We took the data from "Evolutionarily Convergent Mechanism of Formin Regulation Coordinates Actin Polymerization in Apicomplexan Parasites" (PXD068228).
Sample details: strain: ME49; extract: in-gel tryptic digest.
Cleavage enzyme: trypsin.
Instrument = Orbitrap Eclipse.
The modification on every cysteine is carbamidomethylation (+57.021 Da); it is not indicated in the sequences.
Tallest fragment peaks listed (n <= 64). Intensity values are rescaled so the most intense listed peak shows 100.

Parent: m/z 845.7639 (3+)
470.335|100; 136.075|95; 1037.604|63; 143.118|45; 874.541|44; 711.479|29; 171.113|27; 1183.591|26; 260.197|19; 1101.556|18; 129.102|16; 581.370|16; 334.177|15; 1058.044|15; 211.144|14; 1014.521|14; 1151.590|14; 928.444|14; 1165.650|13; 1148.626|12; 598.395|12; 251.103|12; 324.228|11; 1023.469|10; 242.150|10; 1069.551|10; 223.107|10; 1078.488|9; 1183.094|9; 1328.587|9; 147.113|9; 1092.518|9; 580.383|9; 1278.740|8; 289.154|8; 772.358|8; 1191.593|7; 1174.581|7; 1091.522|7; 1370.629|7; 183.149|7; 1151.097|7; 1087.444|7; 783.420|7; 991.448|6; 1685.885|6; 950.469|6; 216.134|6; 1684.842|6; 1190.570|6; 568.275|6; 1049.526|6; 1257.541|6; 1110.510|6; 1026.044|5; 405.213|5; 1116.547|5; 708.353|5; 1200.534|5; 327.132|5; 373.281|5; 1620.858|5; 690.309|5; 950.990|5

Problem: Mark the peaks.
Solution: 147.113 y1 +K; 260.197 y2 +L; 373.281 y3 +L; 470.335 y4 +P; 598.395 y5 +Q; 711.479 y6 +L; 874.541 y7 +Y; 1037.604 y8 +Y; 1165.650 y9 +Q; 1278.740 y10 +L; 1684.842 y14; 1014.521 y18(2+); 1058.044 y19(2+) +S; 1101.556 y20(2+) +S; 1183.094 y21(2+) +Y; 171.113 b2 +AV; 334.177 b3 +Y; 1023.469 b11; 1110.510 b12 +S; 1257.541 b13 +M(+15.99); 1370.629 b14 +L; 129.102 y1-H2O; 581.370 y5-NH3; 1148.626 y9-NH3; 1620.858 y14-CH4SO; 1026.044 y19-CH4SO(2+); 1049.526 y19-NH3(2+); 1151.097 y21-CH4SO(2+); 1174.581 y21-NH3(2+); 143.118 a2; 183.149 int PL-CO; 211.144 int PL; 216.134 int SK; 223.107 int YS-CO; 242.150 int LQ; 251.103 int YS; 324.228 int PLL; 327.132 int YY; 405.213 int LQY; 568.275 int LQYY; 136.075 immonium Y; 1151.590 y21-CH4SO(2+) 13C; 1183.591 y21(2+) 13C

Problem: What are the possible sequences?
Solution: AVYSSGASKGDSM(+15.99)LQYYLQPLLK
Confidence: 99%

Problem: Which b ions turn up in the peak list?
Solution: b2, b3, b11, b12, b13 and b14.

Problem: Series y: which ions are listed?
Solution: y1, y2, y3, y4, y5, y6, y7, y8, y9, y10, y14, y18, y19, y20 and y21.